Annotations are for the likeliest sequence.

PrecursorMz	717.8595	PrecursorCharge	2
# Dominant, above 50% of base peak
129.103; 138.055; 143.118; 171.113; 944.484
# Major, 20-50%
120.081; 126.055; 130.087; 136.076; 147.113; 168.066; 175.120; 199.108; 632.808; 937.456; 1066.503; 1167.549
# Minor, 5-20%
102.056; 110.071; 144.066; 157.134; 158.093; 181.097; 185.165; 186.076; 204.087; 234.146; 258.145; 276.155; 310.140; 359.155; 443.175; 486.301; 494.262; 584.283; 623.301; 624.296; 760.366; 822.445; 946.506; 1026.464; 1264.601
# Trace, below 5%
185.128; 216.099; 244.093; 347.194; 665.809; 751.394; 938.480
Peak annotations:
immonium E	102.056
immonium F	120.081
y1-H2O	129.103
y1-NH3	130.087
a2	143.118
y1	147.113
b2	171.113
int PT-H2O	181.097
int PT	199.108
y2-H2O	258.145
y2	276.155
y3	347.194
int PTED	443.175
y4	494.262
y10²⁺	584.283
y5	623.301
y11-NH3²⁺	624.296
y11²⁺	632.808
y6	751.394
y7	822.445
y8	937.456
y9	1066.503
y10	1167.549
y11	1264.601
First choice: AVPTEDAKEFAEK [secure]
Mods: none
Molecular formula: C63H99N15O23
Monoisotopic mass: 1433.7038 Da
Precursor mass error: +0.4 ppm
Share of listed intensity explained: 55%
Precursor neutral mass: 1433.704 Da

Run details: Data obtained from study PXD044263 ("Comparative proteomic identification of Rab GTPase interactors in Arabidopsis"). The sample comes from Arabidopsis thaliana. The sample: strain: Col-0; material: roots; treatment: naphthyl acetic acid; dose: 5 µM; time: 3 days after treatment (17 days growth); medium: 0.3x Murashige and Skoog, 1% sucrose, liquid; extract: anti-GFP co-immunoprecipitation of crosslinked microsomes. The protease here was trypsin. The spectra were recorded on Q Exactive.